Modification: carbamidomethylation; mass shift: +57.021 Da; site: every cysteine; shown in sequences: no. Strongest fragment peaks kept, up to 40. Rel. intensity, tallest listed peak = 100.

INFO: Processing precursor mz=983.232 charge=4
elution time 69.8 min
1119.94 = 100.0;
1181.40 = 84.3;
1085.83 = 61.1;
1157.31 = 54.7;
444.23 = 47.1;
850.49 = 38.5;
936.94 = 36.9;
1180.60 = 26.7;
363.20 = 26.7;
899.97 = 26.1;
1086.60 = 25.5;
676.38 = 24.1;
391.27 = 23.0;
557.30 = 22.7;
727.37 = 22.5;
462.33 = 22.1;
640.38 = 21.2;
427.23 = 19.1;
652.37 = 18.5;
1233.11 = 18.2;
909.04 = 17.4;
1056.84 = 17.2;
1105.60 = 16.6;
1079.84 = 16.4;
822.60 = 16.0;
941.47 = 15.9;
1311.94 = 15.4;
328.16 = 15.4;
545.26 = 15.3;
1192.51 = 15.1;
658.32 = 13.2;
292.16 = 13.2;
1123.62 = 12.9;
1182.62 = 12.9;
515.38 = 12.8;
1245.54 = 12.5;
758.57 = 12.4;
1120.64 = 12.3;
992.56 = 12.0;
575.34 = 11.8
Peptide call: SFGVALTSCTVPAAGKPTFDLAEDEMELGIGIHGEPGR
Chance of being right: 90%
Monoisotopic mass: 3928.8975 Da; Bond coverage: 11 of 37; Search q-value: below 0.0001; Precursor neutral mass: 3928.899 Da; Order not fixed by the main ion series: S1-G3, C9-V11, P12-L28, G29-I30, G31-I32, G34-R38
What each peak is: 515.38 y5, 652.37 y6, 822.60 y8, 992.56 y10, 936.94 y27(3+), 1056.84 y30(3+), 1085.83 y31(3+), 1157.31 y33(3+), 1180.60 y34(3+), 292.16 b3, 391.27 b4, 462.33 b5, 575.34 b6, 676.38 b7, 1123.62 b11, 444.23 b5-H2O, 557.30 b6-H2O, 658.32 b7-H2O, 1105.60 y11 or b11-H2O

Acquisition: The biological source of the sample is Cutibacterium granulosum DSM 20700. Peptides were generated by digestion with trypsin. Note that the data were acquired on Orbitrap Fusion Lumos with CID fragmentation. MS2 resolution: low (0.5 m/z tolerance).